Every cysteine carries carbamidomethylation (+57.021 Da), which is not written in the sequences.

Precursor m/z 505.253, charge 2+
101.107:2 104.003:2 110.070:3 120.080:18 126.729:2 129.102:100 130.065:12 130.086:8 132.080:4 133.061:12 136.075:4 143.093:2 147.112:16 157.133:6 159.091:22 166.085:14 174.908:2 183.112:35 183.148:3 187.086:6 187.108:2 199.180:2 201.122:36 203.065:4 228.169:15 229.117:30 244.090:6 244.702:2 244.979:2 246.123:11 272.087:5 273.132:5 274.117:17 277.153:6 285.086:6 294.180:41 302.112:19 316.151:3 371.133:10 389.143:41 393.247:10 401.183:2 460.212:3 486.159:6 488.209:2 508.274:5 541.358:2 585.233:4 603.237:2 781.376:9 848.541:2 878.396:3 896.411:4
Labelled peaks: 166.085 is y_1 +F; 294.180 is y_2 +K; 393.247 is y_3 +V; 508.274 is y_4 +D; 781.376 is y_6 +SW; 896.411 is y_7 +D; 229.117 is b_2 +LD; 316.151 is b_3 +S; 277.153 is y_2-NH3; 878.396 is y_7-H2O; 201.122 is a_2; 371.133 is internal-DSW-H2O; 389.143 is internal-DSW; 401.183 is internal-WDV; 488.209 is internal-SWDV; 101.107 is K immonium; 120.080 is F immonium; 159.091 is W immonium
Candidates, best first:
#1 LDSWDVKF | 0.99
Chemical formula: C48H68N10O14
Calculated monoisotopic mass: 1008.4916 Da
Share of listed intensity explained: 44%
Bonds covered: 7 of 7
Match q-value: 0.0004
Residues the ladder does not order: none

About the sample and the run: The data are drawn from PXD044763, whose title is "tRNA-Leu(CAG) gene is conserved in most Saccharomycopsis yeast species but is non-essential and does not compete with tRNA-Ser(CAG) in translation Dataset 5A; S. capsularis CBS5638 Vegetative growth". The sample analysed here came from Saccharomycopsis capsularis. The sample: strain: CBS5638; material: cells; time: 3 days (vegetative growth); medium: YPD agar. The peptides result from digestion with trypsin. The instrument in this experiment was Q Exactive. Multiply charged fragments may be listed at their singly charged m/z, since the data were charge-deconvoluted.